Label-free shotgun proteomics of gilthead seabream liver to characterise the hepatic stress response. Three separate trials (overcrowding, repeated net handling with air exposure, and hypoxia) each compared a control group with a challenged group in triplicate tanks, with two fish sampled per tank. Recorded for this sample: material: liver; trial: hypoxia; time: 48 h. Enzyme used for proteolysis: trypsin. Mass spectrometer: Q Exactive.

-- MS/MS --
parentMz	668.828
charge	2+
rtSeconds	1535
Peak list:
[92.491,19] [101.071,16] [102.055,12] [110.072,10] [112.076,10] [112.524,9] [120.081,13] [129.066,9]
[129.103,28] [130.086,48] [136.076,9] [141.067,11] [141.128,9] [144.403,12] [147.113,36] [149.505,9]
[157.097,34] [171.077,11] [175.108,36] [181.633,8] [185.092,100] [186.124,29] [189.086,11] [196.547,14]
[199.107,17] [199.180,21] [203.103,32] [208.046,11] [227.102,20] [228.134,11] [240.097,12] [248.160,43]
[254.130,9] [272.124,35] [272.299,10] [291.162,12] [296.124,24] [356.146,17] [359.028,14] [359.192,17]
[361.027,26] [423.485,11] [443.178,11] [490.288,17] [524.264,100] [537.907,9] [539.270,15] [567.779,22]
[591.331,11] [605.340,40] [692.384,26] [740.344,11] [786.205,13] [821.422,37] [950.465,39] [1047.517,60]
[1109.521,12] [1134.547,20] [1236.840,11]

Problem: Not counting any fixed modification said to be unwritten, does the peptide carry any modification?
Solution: No, none.

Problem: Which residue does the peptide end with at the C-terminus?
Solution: K (lysine).

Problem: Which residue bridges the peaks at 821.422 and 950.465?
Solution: The residue matching the gap of 129.043 is glutamate (E), residue mass 129.043.

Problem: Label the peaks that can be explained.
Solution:
- 147.11: y(1) +K
- 248.16: y(2) +T
- 490.29: y(4) +IE
- 591.33: y(5) +T
- 692.38: y(6) +T
- 821.42: y(7) +E
- 950.47: y(8) +E
- 1047.52: y(9) +P
- 524.26: y(9) 2+
- 1134.55: y(10) +S
- 567.78: y(10) 2+
- 203.10: b(2) +TT
- 129.10: y(1)-H2O
- 130.09: y(1)-NH3
- 359.19: y(3)-H2O
- 185.09: b(2)-H2O
- 272.12: b(3)-H2O
- 175.11: a(2)
- 171.08: TS-H2O internal
- 189.09: TS internal
- 199.11: PE-CO internal
- 227.10: PE internal
- 356.15: PEE internal
- 443.18: SPEE internal
- 102.06: immonium E

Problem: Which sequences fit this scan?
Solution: TTSPEETTIETK
Est. probability: 99%

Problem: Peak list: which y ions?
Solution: y1, y2, y4, y5, y6, y7, y8, y9 and y10.